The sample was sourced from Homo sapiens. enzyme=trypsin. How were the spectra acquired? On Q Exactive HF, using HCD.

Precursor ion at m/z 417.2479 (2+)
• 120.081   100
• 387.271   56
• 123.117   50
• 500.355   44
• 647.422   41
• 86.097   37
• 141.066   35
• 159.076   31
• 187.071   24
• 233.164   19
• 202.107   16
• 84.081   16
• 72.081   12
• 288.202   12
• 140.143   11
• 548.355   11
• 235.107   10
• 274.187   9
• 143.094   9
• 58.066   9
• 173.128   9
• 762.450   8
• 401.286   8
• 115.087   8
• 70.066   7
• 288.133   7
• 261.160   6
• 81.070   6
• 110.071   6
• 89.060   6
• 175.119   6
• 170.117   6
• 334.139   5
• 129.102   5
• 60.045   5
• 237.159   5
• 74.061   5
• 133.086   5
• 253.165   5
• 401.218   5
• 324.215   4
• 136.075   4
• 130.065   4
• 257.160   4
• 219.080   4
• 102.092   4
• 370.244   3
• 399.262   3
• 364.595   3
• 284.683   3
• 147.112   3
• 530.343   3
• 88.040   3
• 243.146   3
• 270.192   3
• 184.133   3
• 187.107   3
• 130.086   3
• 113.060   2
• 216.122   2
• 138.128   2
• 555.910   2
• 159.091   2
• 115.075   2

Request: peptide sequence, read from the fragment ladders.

A precursor at m/z 417.2479 with charge 2+ means a neutral mass of 832.481 Da.

The y ions, taken from the C-terminus, build up from water plus a proton (19.018):
y1 175.119: +156.101 = R
y2 288.202: +113.083 = L/I
y3 401.286: +113.084 = L/I
y4 500.355: +99.069 = V
y5 647.422: +147.067 = F
Last y ion to MH+: 186.07 = a gap (could be W, or A + D, or E + G, in either order)

b series read N-terminus first; origin at a proton (1.007):
b 187.071: +186.064 = a gap (could be W, or A + D, or E + G, in either order)
b 334.139: +147.068 = F

Partial sequence: <gap 186.064>FVLLR. Any L could be I.

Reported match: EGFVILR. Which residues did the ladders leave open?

EG accounts for the 186.064 gap (calc. 186.064).
Calculated mass 832.481 Da; observed 832.481 Da.

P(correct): 90%
Fragment ions: 120.081 F immonium; 500.355 y4; 647.422 y5; 86.097 L/I immonium; 159.076 a2; 187.071 b2; 72.081 V immonium; 288.202 y2; 401.286 y3; 175.119 y1; 334.139 b3; 324.215 y5++; 270.192 y2-H2O